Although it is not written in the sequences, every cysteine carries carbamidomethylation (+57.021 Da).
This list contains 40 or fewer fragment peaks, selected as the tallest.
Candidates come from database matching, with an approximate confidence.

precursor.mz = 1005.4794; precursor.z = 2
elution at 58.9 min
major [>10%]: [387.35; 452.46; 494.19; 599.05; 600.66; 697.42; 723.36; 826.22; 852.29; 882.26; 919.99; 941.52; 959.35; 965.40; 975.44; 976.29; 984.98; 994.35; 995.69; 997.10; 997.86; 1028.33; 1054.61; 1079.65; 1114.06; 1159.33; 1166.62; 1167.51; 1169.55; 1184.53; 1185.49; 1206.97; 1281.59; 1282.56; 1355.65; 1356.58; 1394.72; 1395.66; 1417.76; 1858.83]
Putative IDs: {"GGGGLGLGSGLSVGGSGFSAGSSQG": "60%"}
Peak annotations: 941.52: y(11)+, 1184.53: y(14)+, 826.22: b(11)+, 1417.76: b(18)+, 723.36: y(8)-NH3+, 494.19: b(7)-H2O+, 994.35: b(13)-H2O+

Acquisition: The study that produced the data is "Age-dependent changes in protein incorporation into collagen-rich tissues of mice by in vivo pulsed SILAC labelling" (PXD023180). Sample from Mus musculus. Experimental condition: treatment: pulsed SILAC heavy lysine diet. Digestion protease: trypsin. Method used for fragmentation: CID. Low-resolution MS/MS; allow 0.5 m/z on fragment masses.